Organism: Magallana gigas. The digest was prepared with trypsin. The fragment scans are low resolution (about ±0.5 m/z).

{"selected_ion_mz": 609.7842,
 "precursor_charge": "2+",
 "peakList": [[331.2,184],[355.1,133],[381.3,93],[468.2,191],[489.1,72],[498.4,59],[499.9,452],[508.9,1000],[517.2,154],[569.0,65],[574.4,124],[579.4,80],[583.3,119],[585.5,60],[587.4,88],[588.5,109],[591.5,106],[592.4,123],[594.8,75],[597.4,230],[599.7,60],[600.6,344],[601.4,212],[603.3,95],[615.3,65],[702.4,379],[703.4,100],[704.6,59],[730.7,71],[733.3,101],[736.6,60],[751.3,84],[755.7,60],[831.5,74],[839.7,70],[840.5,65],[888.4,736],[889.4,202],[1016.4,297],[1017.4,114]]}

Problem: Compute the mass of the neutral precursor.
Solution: A neutral mass of 1217.554 Da follows from (m/z − 1.00728) × 2.

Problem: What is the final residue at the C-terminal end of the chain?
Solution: That is lysine (K).

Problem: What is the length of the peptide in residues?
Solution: It has 10 residues.

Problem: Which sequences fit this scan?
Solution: AMQWSFSFSK
Probability: 0.99
Other candidates: none

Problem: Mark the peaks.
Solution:
ion	m/z
y8++	508.9
y7	888.4
y8-H2O++	499.9
y6	702.4
precursor-H2O++	600.6
y8	1016.4
y7 iso1	889.4
y4	468.2
b3	331.2
b4	517.2
y9++	574.4
y8 iso1	1017.4
b6-H2O	733.3
y6 iso1	703.4
y3	381.3
b6	751.3
a4	489.1
y5	615.3

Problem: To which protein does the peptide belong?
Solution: Mitochondrial import receptor subunit TOM22 homolog (A0A8W8M1W9), residues 58 to 67 (not unique: other genes encoding it, 4).